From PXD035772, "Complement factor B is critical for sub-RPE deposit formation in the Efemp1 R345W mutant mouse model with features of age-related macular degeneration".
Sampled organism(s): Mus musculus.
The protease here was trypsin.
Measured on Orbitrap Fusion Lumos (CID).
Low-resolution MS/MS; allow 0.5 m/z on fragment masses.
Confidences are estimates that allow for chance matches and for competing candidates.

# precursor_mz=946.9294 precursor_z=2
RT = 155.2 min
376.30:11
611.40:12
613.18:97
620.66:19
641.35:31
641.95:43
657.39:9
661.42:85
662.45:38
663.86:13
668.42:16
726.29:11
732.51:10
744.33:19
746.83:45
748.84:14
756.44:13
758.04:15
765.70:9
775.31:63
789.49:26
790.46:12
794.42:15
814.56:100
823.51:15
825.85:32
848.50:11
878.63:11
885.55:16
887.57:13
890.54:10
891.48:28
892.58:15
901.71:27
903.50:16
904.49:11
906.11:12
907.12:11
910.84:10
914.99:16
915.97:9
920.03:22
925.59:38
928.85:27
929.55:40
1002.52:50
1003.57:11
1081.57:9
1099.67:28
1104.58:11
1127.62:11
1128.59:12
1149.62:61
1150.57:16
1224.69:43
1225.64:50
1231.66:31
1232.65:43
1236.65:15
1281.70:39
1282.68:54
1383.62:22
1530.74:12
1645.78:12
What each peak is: 657.39 is y_5, 744.33 is y_6, 891.48 is y_7, 1104.58 is y_9, 789.49 is b_7, 903.50 is b_8, 1002.52 is b_9, 1149.62 is b_10, 1236.65 is b_11, 1383.62 is b_12, 1530.74 is b_13, 1645.78 is b_14, 726.29 is y_6-18, 885.55 is b_8-18, 790.46 is b_7 isotope, 892.58 is y_7 isotope, 904.49 is b_8 isotope, 1003.57 is b_9 isotope, 1150.57 is b_10 isotope
Suggested sequence: [TMT6plex]-AGAEGSSNVFSM[Oxidation]FDQT
Confidence: 90%
PTMs: a TMT 6/10/11-plex tag on the N-terminus and oxidation on M12; Molecular formula: C77[13C]4H122N19[15N]O30S; Calculated mass: 1891.8461 Da; Precursor error: -1.0 ppm; Share of listed intensity explained: 23%; Bonds covered: 8 of 15; Measured neutral mass: 1891.844 Da; Order not shown by the fragments: A1-S7, Q15-T16